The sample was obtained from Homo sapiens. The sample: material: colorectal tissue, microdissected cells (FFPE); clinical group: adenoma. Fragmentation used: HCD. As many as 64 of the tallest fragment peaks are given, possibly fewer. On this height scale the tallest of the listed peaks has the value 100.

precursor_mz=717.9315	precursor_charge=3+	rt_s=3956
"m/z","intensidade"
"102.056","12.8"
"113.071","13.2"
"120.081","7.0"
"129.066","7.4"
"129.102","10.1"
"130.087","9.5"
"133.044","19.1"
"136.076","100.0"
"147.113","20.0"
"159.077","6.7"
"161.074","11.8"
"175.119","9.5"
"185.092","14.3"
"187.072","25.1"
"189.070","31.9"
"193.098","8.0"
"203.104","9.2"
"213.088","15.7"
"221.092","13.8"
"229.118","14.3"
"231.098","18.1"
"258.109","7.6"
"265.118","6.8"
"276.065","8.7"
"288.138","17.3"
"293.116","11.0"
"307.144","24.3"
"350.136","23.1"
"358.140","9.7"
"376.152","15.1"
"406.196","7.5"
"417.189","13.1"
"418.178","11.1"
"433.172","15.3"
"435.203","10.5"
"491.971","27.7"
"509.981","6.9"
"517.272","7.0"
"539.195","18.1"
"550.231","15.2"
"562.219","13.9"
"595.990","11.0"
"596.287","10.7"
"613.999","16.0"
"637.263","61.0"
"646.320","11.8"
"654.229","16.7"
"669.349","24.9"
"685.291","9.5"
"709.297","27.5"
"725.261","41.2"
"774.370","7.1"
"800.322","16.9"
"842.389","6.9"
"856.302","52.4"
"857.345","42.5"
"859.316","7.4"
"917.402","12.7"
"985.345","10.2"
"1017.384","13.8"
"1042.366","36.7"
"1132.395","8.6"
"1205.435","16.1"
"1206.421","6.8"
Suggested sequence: GMVEQGEEC[+57.0215]DC[+57.0215]GYSDQC[+57.0215]K - 99%
Precursor mass error: +3.6 ppm; Intensity explained: 40%; Bond coverage: 10 of 17; Protein: Disintegrin and metalloproteinase domain-containing protein 10 (ADAM10, O14672); Measured neutral mass: 2150.773 Da; Order not shown by the fragments: G1-M2, E4-D10
Marked peaks: 102.056 [immonium E], 129.102 [y1-H2O+], 130.087 [y1-NH3+], 133.044 [immonium C(cam)], 136.076 [immonium Y], 147.113 [y1+], 161.074 [a2+], 189.070 [b2+], 288.138 [b3+], 307.144 [y2+], 417.189 [y3-H2O+], 418.178 [y3-NH3+], 435.203 [y3+], 550.231 [y4+], 637.263 [y5+], 800.322 [y6+], 857.345 [y7+], 1017.384 [y8+]